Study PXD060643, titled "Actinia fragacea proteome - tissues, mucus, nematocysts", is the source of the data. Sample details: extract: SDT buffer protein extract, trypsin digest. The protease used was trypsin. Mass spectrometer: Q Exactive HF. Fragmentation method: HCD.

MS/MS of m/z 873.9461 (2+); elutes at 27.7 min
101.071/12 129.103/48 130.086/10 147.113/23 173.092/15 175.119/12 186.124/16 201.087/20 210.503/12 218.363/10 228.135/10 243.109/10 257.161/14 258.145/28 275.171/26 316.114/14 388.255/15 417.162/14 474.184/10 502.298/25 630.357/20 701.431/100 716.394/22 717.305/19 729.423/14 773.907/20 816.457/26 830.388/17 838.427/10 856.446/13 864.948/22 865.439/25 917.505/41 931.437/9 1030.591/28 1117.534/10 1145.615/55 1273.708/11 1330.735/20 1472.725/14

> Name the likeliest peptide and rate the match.
AEDTGKDLTSVQNLQK
Estimated confidence: very high, 99%

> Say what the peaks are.
101.07 -> imm(Q) | 129.10 -> y(1)-H2O | 130.09 -> y(1)-NH3 | 147.11 -> y(1) | 173.09 -> a(2) | 186.12 -> internal GK | 201.09 -> b(2) | 228.14 -> internal VQ | 243.11 -> internal QN | 257.16 -> y(2)-H2O | 258.15 -> y(2)-NH3 | 275.17 -> y(2) | 316.11 -> b(3) | 388.26 -> y(3) | 417.16 -> b(4) | 474.18 -> b(5) | 502.30 -> y(4) | 630.36 -> y(5) | 716.39 -> y(13)++ | 717.31 -> b(7) | 729.42 -> y(6) | 773.91 -> y(14)++ | 816.46 -> y(7) | 830.39 -> b(8) | 838.43 -> y(15)++ | 864.95 -> p-H2O++ | 865.44 -> p-NH3++ | 917.51 -> y(8) | 931.44 -> b(9) | 1030.59 -> y(9) | 1117.53 -> b(11) | 1145.62 -> y(10) | 1273.71 -> y(11) | 1330.74 -> y(12) | 1472.73 -> b(14)

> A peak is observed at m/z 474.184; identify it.
The peak at m/z 474.184 is the ion b(5), which here means the first 5 residues (AEDTG), charge 1+.

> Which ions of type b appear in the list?
b2, b3, b4, b5, b7, b8, b9, b11 and b14.